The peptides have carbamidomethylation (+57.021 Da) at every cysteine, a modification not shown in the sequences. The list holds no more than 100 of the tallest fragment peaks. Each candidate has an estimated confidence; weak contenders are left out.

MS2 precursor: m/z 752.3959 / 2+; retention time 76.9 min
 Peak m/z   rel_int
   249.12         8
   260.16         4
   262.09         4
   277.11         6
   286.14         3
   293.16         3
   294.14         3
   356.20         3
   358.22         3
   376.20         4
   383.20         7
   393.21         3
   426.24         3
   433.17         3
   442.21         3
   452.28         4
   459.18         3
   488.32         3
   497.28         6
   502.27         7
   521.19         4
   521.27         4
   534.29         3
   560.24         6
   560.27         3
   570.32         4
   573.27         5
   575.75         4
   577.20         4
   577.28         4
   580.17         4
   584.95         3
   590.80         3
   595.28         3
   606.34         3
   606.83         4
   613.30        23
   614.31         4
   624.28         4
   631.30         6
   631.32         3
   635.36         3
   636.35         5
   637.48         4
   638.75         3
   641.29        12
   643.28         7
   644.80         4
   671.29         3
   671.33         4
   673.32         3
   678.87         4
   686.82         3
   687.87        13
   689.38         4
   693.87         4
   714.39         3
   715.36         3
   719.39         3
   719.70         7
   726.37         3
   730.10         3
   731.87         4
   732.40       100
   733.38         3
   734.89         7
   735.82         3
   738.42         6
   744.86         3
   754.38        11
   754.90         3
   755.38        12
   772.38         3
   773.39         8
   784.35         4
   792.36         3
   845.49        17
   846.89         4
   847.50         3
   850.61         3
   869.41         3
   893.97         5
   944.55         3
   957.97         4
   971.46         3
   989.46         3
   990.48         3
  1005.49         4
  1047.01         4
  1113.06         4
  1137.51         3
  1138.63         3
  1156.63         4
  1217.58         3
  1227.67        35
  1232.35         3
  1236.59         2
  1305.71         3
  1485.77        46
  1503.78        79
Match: EFAET(-18.01)VIPFIAER
ID confidence: 70%
Other candidates: EFAE(-18.01)TVIPFIAER [20%]
Assigned peaks (top candidate):
| m/z | ion |
|---|---|
| 249.12 | a2 |
| 459.18 | b4-18 |
| 560.24 | b5 |
| 641.29 | b6-18 |
| 678.87 | y12-18^2 |
| 687.87 | y12^2 |
| 714.39 | y6-18 |
| 732.40 | y6 |
| 754.38 | b7-18 |
| 772.38 | b7 |
| 845.49 | y7 |
| 944.55 | y8 |
| 1138.63 | y10-18 |
| 1156.63 | y10 |
| 1227.67 | y11 |
| 1503.78 | precursor |

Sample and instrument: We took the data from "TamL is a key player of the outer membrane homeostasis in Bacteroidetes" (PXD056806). The origin of the sample is Flavobacterium johnsoniae. The sample: medium: CYE medium. Cleavage enzyme: trypsin. Instrument | timsTOF Pro.